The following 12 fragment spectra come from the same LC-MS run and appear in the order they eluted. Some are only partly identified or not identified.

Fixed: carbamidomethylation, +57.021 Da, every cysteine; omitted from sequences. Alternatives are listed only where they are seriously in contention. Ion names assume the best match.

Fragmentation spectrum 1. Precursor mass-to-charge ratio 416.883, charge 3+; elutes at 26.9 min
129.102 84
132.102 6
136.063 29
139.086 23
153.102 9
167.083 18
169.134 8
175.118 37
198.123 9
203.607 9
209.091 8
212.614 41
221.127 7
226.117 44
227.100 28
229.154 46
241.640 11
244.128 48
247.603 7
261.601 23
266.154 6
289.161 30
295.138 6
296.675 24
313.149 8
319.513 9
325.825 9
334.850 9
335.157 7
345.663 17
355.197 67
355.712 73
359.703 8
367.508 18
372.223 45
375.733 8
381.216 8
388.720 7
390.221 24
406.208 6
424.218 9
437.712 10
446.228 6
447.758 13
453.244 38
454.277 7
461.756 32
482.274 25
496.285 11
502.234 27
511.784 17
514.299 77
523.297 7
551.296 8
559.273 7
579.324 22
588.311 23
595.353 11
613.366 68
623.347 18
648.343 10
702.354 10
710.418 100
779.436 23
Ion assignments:
y3+: 372.223
b7+: 710.418
b7++: 355.712
y1-H2O+: 129.102
y3-NH3+: 355.197
y4-H3PO4++: 221.127
y4-NH3++: 261.601
y10-H3PO4++: 511.784
b8-H3PO4+: 779.436
b8-H3PO4++: 390.221
int(SPQ-H2O): 295.138
int(SPQ): 313.149
Candidates:
1. KGLVSPQS(ph)PQK | 45%
2. KGLVS(ph)PQSPQK | 30%
The fragments leave the site open.

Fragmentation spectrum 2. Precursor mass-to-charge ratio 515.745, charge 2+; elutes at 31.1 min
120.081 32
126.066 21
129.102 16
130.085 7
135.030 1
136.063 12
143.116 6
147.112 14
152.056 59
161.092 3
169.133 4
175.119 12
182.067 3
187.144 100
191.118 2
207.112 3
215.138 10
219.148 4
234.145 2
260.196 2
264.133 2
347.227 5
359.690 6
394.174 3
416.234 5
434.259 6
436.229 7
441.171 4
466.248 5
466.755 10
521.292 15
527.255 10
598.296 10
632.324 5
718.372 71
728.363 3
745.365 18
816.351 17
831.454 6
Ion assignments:
y1+: 147.112
y2+: 260.196
y3+: 347.227
y4+: 434.259
y5+: 521.292
y7+: 816.351
b2+: 215.138
y1-H2O+: 129.102
y1-NH3+: 130.085
y6-NH3+: 632.324
y7-H3PO4+: 718.372
y7-H3PO4++: 359.690
y8-H3PO4+: 831.454
y8-H3PO4++: 416.234
a2+: 187.144
precursor-H3PO4++: 466.755
Candidates:
1. TIS(ph)QSSSLK | 99%
Chemical formula: C39H72N11O19P; Theoretical neutral mass: 1029.4744 Da; From protein: AF4/FMR2 family member 4 (AFF4, Q9UHB7)

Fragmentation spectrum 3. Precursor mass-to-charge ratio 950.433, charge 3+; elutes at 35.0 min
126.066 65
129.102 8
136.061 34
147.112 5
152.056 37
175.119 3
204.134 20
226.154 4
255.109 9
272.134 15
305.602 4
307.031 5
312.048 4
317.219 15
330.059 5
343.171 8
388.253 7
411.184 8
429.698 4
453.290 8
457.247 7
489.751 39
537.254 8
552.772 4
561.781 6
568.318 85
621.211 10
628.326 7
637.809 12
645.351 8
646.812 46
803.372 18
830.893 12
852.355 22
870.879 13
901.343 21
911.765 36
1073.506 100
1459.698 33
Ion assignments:
y1+: 147.112
y2+: 204.134
y3+: 317.219
y4+: 388.253
y6+: 645.351
y10+: 1073.506
y10++: 537.254
y14+: 1459.698
b2+: 272.134
b3+: 343.171
b5+: 568.318
b9++: 489.751
b11++: 561.781
y1-H2O+: 129.102
y6-NH3+: 628.326
b2-NH3+: 255.109
b11-H2O++: 552.772
b13-H3PO4++: 646.812
int(PK): 226.154
int(PPTD): 411.184
int(RAPK): 453.290
Candidates:
1. DRAPKPPTDGSTS(ph)PTSTPSEDQEALGK | 70%
2. DRAPKPPTDGS(ph)TSPTSTPSEDQEALGK | 15%
The fragments leave the site open.
From protein: Lysine-specific demethylase 2B (KDM2B, Q8NHM5)

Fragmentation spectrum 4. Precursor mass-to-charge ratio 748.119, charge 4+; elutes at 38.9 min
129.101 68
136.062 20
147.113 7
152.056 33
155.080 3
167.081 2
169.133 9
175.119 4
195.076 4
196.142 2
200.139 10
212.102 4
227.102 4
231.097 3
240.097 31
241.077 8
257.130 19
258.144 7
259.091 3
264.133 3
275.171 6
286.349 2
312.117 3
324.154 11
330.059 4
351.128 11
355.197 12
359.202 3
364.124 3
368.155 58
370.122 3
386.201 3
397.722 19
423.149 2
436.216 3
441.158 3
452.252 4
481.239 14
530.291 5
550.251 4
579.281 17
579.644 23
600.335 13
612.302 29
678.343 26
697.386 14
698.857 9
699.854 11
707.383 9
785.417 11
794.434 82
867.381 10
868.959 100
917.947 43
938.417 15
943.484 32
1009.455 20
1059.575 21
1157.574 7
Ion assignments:
y1+: 147.113
y2+: 275.171
y5+: 600.335
y6+: 697.386
y7+: 794.434
y7++: 397.722
y10++: 579.281
y16++: 917.947
y16+++: 612.302
y1-H2O+: 129.101
y2-NH3+: 258.144
y3-H2O+: 386.201
y10-H3PO4+: 1059.575
y10-H3PO4++: 530.291
y13-H3PO4++: 707.383
y16-H3PO4++: 868.959
b2-NH3+: 240.097
b3-NH3+: 368.155
b4-NH3+: 481.239
b7-H2O+: 867.381
b8-H2O+: 938.417
b9-H2O+: 1009.455
int(AK): 200.139
int(PE): 227.102
int(EE-CO): 231.097
int(EE): 259.091
int(PPE): 324.154
int(PEK): 355.197
int(PVS(ph)): 364.124
int(KPPE): 452.252
int(PPEPE): 550.251
int(PPEPEK): 678.343
Candidates:
1. QQQLEEEAAKPPEPEKPVS(ph)PPPVEQK | 90%
Chemical formula: C128H206N33O47P; Theoretical neutral mass: 2988.4481 Da; From protein: Nuclear receptor corepressor 1 (NCOR1, O75376)

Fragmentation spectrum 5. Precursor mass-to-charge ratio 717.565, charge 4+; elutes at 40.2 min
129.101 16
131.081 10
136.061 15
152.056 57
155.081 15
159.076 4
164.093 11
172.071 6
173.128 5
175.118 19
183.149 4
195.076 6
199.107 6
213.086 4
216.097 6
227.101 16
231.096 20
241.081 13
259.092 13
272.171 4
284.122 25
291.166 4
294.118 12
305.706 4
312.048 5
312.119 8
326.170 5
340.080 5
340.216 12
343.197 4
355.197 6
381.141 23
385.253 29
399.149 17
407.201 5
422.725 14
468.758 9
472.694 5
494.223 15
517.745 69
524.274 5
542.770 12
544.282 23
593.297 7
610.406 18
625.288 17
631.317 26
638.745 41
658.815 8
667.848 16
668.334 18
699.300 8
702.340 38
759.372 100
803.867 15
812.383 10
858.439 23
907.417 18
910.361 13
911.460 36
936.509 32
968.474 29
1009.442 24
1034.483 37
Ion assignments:
y1+: 175.118
y3+: 385.253
y5+: 610.406
y5++: 305.706
y8+: 1034.483
y8++: 517.745
y10++: 625.288
b2+: 259.092
y6-H3PO4++: 340.216
y8-H3PO4+: 936.509
y8-H3PO4++: 468.758
b2-H2O+: 241.081
b3-H2O+: 312.119
b4-H2O+: 399.149
a2+: 231.096
Candidates:
1. EEASLLSHS(ph)PGTSNQSQPCS(ph)PKPIR | 40%
2. EEASLLS(ph)HSPGTSNQSQPCS(ph)PKPIR | 15%
3. EEAS(ph)LLSHSPGTSNQSQPCS(ph)PKPIR | 15%
4. EEASLLSHSPGTS(ph)NQSQPCS(ph)PKPIR | 5%
The fragments leave the site open.
From protein: mRNA (2'-O-methyladenosine-N(6)-)-methyltransferase (PCIF1, Q9H4Z3)

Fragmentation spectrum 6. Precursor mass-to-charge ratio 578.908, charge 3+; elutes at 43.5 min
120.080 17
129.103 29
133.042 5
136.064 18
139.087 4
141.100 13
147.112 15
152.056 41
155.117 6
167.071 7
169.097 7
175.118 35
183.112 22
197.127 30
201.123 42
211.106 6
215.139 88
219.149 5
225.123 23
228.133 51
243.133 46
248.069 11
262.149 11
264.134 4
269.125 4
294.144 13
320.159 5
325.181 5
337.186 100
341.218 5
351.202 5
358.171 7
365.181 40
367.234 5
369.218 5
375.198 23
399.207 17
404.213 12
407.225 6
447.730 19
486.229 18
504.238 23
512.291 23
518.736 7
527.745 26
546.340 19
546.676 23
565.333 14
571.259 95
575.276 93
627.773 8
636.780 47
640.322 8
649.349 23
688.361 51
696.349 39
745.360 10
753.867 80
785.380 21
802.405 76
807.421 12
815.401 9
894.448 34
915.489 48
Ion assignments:
y1+: 175.118
y2+: 262.149
y3+: 399.207
y4+: 512.291
y5+: 649.349
y5++: 325.181
y7+: 807.421
y7++: 404.213
y8+: 894.448
y8++: 447.730
y9++: 527.745
y10++: 571.259
y11++: 636.780
b2+: 225.123
y9-H2O++: 518.736
y11-H2O++: 627.773
b3-H3PO4+: 294.144
b4-H3PO4+: 365.181
a2+: 197.127
C(cam) immonium: 133.042
Candidates:
1. (pyro)-QLS(ph)AMSCSSAHLHSR | 99%
Chemical formula: C66H108N23O26PS2; Theoretical neutral mass: 1733.7015 Da; From protein: Phosphatidylinositol-3,5-bisphosphate 3-phosphatase MTMR3 (MTMR3, Q13615)

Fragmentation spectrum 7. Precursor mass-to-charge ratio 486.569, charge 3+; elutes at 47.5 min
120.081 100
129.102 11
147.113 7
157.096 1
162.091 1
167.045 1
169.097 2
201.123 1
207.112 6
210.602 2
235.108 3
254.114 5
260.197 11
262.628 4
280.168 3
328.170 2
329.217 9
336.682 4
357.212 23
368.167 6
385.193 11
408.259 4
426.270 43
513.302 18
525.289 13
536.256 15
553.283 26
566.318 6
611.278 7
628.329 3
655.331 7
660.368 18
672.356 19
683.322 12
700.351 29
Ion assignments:
y1+: 147.113
y2+: 260.197
y4++: 262.628
y5+: 611.278
b3+: 385.193
b5+: 553.283
b6+: 700.351
y1-H2O+: 129.102
y3-H3PO4+: 329.217
y4-H3PO4+: 426.270
y4-NH3++: 254.114
y5-H3PO4+: 513.302
y6-H3PO4+: 660.368
y10-H3PO4++: 566.318
b3-NH3+: 368.167
b5-NH3+: 536.256
b6-NH3+: 683.322
a5+: 525.289
a6+: 672.356
int(PA): 169.097
int(FS-CO): 207.112
int(FS): 235.108
F immonium: 120.081
Candidates:
1. NNRPAFFSPS(ph)LK | 98%
Chemical formula: C63H97N18O20P; Theoretical neutral mass: 1456.6864 Da; From protein: Uncharacterized protein KIAA0930 (KIAA0930, Q6ICG6)

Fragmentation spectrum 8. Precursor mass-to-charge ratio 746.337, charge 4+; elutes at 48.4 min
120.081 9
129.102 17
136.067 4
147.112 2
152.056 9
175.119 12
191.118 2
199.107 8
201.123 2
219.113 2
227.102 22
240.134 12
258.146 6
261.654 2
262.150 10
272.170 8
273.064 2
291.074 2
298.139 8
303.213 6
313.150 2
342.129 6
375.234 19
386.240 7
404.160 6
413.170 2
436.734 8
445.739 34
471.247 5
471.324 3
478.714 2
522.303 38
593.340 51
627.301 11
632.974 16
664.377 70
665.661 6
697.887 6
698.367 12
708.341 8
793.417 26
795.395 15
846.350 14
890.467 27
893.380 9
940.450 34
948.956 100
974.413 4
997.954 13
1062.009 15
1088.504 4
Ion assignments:
y1+: 175.119
y2+: 262.150
y3+: 375.234
y4+: 522.303
y4++: 261.654
y5+: 593.340
y6+: 664.377
y7+: 793.417
y8+: 890.467
y8++: 445.739
b2+: 258.146
b3+: 386.240
b8++: 471.247
y8-H2O++: 436.734
b2-H2O+: 240.134
b18-H3PO4++: 997.954
int(AF-CO): 191.118
int(PE-CO): 199.107
int(LS): 201.123
int(AF): 219.113
int(PE): 227.102
int(PEA): 298.139
int(DPE): 342.129
F immonium: 120.081
Candidates:
1. KEKPELSEPSHLNGPS(ph)S(ph)DPEAAFLSR | 30%
2. KEKPELSEPS(ph)HLNGPS(ph)SDPEAAFLSR | 25%
3. KEKPELSEPS(ph)HLNGPSS(ph)DPEAAFLSR | 20%
4. KEKPELS(ph)EPS(ph)HLNGPSSDPEAAFLSR | 5%
The fragments leave the site open.

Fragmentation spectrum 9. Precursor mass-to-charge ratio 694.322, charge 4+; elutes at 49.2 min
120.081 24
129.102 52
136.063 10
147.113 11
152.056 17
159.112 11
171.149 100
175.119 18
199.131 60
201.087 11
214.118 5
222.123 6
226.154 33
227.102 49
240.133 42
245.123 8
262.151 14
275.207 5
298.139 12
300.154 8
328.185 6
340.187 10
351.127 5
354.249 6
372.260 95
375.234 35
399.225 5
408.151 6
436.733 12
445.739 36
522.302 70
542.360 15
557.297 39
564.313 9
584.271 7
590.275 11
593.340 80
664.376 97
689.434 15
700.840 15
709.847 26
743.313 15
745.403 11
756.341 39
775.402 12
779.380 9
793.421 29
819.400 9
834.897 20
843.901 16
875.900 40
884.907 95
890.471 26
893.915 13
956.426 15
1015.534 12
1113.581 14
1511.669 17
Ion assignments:
y1+: 175.119
y2+: 262.151
y3+: 375.234
y4+: 522.302
y5+: 593.340
y6+: 664.376
y7+: 793.421
y8+: 890.471
y8++: 445.739
y2-NH3+: 245.123
y7-H2O+: 775.402
y8-H2O++: 436.733
b2-H2O+: 240.133
b13-H3PO4++: 700.840
b17-H3PO4++: 893.915
int(PEA): 298.139
int(PEL): 340.187
F immonium: 120.081
Candidates:
1. EKPELS(ph)EPSHLNGPSSDPEAAFLSR | 60%
2. EKPELSEPS(ph)HLNGPSSDPEAAFLSR | 15%
3. EKPELSEPSHLNGPS(ph)SDPEAAFLSR | 10%
4. EKPELSEPSHLNGPSS(ph)DPEAAFLSR | 5%
The fragments leave the site open.
From protein: Serine/threonine-protein kinase WNK1 (WNK1, Q9H4A3)

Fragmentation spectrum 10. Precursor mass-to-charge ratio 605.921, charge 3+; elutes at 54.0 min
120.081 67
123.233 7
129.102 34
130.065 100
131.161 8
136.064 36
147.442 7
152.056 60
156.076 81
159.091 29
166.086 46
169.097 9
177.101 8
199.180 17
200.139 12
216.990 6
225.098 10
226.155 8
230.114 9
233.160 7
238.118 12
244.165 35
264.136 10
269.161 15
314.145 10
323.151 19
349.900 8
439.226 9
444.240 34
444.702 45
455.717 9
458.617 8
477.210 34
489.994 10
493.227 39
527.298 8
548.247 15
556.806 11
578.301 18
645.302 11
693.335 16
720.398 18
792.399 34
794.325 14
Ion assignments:
y1+: 156.076
y3+: 314.145
y4+: 477.210
y5+: 548.247
y6+: 645.302
y6++: 323.151
b2+: 200.139
y2-H2O+: 225.098
b3-H3PO4+: 269.161
b8-H3PO4+: 720.398
W immonium: 159.091
Candidates:
1. KAS(ph)PPSGLWS(ph)PAYASH | 85%
2. KASPPS(ph)GLWS(ph)PAYASH | 10%
The fragments leave the site open.
Chemical formula: C76H112N20O28P2; Theoretical neutral mass: 1814.7430 Da; From protein: Nuclear pore membrane glycoprotein 210 (NUP210, Q8TEM1)

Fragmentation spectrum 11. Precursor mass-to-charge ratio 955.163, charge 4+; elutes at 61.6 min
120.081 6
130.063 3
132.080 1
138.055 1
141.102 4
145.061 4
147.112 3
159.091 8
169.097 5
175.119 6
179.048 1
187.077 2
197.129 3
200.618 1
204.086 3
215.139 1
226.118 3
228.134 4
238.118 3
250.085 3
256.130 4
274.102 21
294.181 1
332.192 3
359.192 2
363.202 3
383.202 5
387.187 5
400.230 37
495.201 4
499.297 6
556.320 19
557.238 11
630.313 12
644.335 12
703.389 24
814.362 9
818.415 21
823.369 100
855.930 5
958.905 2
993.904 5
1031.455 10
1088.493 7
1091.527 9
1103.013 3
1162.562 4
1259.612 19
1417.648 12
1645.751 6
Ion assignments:
y1+: 175.119
y3+: 400.230
y3++: 200.618
y4+: 499.297
y5+: 556.320
y6+: 703.389
y7+: 818.415
y9+: 1091.527
y10+: 1162.562
y11+: 1259.612
y11++: 630.313
y16++: 855.930
b2+: 145.061
b3+: 274.102
b4+: 387.187
y3-NH3+: 383.202
a4+: 359.192
int(AP-CO): 141.102
int(AP): 169.097
int(PV): 197.129
int(PQ): 226.118
int(SAP-H2O): 238.118
int(SAP): 256.130
int(PPV): 294.181
int(PASWD): 557.238
F immonium: 120.081
W immonium: 159.091
Candidates:
1. SGEIPSEQHPGASAS(ph)PPCAS(ph)PPVSAPASWDFGVPQR | 45%
2. SGEIPSEQHPGAS(ph)ASPPCAS(ph)PPVSAPASWDFGVPQR | 15%
3. SGEIPS(ph)EQHPGASASPPCAS(ph)PPVSAPASWDFGVPQR | 15%
The fragments leave the site open.

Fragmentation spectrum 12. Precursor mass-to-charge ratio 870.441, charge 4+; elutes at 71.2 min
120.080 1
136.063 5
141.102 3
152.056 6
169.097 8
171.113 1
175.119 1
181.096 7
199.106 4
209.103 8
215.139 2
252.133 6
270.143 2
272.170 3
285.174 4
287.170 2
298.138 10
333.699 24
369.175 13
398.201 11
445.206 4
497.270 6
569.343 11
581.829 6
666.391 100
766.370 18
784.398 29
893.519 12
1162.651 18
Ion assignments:
y1+: 175.119
y2+: 272.170
y5+: 569.343
y5++: 285.174
y6+: 666.391
y6++: 333.699
y8+: 893.519
y11+: 1162.651
y11++: 581.829
b2+: 209.103
b7+: 784.398
int(AP-CO): 141.102
int(AP): 169.097
int(PT-CO): 171.113
int(PT-H2O): 181.096
int(PT): 199.106
int(TI): 215.139
int(APT-H2O): 252.133
int(APT): 270.143
int(PAE): 298.138
int(PAEA): 369.175
int(PTAQ): 398.201
int(PTAQV): 497.270
Candidates:
1. HAPTYTIPLS(ph)PVLS(ph)PTLPAEAPTAQVPPSLPR | 70%
2. HAPTYTIPLS(ph)PVLSPT(ph)LPAEAPTAQVPPSLPR | 10%
3. HAPTYTIPLSPVLS(ph)PT(ph)LPAEAPTAQVPPSLPR | 5%
The fragments leave the site open.
From protein: mRNA-decapping enzyme 1A (DCP1A, Q9NPI6)

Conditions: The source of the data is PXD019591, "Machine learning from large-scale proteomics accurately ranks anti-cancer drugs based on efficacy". Sample source (organism): Homo sapiens. Proteomic and phosphoproteomic profiling of a panel of AML, esophageal and hepatocellular carcinoma cell lines, each grown in three independent cultures, to train a machine learning model that ranks anti-cancer drugs by efficacy. Runs are basal profiles without drug treatment. Urea lysis, trypsin digestion, Oasis HLB desalting, TiO2 phosphopeptide enrichment; LC-MS/MS on Dionex UltiMate 3000 with Q Exactive Plus, 60 min gradient, data-dependent HCD acquisition. Sample conditions: material: cancer cell line. Digestion protease: trypsin. Run on Q Exactive Plus.